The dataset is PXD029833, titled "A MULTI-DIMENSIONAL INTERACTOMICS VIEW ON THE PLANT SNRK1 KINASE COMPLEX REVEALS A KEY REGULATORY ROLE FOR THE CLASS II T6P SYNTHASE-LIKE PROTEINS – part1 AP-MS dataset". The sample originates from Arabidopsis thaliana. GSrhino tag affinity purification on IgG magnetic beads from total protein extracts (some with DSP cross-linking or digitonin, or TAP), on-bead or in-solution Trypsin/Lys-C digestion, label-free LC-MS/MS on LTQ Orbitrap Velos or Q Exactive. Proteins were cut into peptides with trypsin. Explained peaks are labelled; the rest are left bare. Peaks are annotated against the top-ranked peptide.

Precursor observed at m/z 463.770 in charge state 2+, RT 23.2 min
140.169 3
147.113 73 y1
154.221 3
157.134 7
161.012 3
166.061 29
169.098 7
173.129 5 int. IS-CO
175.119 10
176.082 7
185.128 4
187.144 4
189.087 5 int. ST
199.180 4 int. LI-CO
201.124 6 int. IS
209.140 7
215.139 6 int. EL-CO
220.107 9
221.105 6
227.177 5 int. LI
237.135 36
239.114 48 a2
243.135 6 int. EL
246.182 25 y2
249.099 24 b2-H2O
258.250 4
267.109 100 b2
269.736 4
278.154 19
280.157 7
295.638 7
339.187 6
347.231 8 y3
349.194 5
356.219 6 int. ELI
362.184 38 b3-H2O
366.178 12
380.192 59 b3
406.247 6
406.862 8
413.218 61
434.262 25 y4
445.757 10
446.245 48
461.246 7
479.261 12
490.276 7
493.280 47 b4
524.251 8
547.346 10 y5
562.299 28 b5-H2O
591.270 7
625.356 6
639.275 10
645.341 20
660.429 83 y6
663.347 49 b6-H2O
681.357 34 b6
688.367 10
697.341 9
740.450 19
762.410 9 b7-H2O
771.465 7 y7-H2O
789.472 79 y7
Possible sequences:
- HELISTVK (0.99)
Precursor neutral mass: 925.525 Da
Order not fixed by the main ion series: none
Looks chimeric with: VHEIPAMK [z=2] - b2 at 237.135, y2 at 278.154, b3 at 366.178, y4 at 446.245, b4 at 479.261, y6 at 688.367